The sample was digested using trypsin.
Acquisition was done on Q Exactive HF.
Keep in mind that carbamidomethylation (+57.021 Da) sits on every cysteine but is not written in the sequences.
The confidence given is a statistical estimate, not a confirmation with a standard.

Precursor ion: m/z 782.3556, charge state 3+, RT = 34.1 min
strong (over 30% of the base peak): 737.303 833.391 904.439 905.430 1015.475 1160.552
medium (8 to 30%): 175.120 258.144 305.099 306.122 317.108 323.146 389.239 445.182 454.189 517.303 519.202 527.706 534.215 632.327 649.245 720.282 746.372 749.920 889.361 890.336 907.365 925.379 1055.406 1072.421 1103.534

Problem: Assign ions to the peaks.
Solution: y2-H2O at 258.144, b3-NH3 at 306.122, internal-SND at 317.108, b3 at 323.146, y3 at 389.239, b9-H2O 2+ at 454.189, y4 at 517.303, b10-H2O 2+ at 527.706, b5-NH3 at 534.215, y5 at 632.327, b6-NH3 at 649.245, b7-NH3 at 720.282, b7 at 737.303, y6 at 746.372, y7 at 833.391, y8 at 904.439, b9-H2O at 907.365, b9 at 925.379, y9-NH3 at 1015.475, b10-NH3 at 1055.406, b10 at 1072.421, y10 at 1103.534, y11 at 1160.552

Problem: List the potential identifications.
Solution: QGHPMDASTM(+15.99)IGAQASNDQLEK
How sure: strong, 95%

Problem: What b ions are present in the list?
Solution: b3, b7, b9 and b10.